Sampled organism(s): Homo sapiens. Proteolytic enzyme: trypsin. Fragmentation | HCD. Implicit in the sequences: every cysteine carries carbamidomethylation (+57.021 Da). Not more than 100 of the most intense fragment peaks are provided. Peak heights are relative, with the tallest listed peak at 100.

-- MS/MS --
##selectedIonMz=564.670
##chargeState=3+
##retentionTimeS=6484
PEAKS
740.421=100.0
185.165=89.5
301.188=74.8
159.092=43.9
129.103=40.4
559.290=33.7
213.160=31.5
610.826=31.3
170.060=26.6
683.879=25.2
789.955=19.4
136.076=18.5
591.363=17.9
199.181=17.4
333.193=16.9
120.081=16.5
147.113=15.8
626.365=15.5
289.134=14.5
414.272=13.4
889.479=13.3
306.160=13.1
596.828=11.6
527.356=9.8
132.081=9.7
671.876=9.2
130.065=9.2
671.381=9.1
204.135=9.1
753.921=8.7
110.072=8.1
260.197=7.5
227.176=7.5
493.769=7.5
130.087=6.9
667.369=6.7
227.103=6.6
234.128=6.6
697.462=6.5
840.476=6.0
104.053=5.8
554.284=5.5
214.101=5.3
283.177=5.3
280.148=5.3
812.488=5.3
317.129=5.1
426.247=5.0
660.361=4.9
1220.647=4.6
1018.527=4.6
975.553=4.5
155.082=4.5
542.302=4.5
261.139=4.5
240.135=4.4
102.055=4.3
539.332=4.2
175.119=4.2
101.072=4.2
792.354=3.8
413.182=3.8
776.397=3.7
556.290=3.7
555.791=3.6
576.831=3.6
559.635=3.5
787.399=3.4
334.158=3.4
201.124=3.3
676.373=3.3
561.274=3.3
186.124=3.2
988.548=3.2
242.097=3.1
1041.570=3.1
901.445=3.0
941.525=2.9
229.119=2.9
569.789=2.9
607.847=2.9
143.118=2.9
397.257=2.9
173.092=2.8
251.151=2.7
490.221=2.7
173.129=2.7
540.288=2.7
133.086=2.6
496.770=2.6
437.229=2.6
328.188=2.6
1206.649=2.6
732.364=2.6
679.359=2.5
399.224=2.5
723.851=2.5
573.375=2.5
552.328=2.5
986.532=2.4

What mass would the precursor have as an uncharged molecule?
A neutral mass of 1690.988 Da follows from (m/z − 1.00728) × 3.

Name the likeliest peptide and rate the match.
  LVIDVIRYEPPHIK	very likely, 90%

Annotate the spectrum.
102.055 → imm. E
110.072 → imm. H
129.103 → y1-H2O
130.087 → y1-NH3
136.076 → imm. Y
147.113 → y1
185.165 → a2
213.160 → b2
260.197 → y2
328.188 → int VID
397.257 → y3
576.831 → y9^2
591.363 → y5
626.365 → y10^2
683.879 → y11^2
740.421 → y12^2
789.955 → y13^2
Looks chimeric with: WFQQKYDGIILPGK/3 at m/z 564.98, with y2 204.135, y3 301.188, b2 334.158, y4 414.272, y5 527.356, y7 697.462, y8 812.488, y9 975.553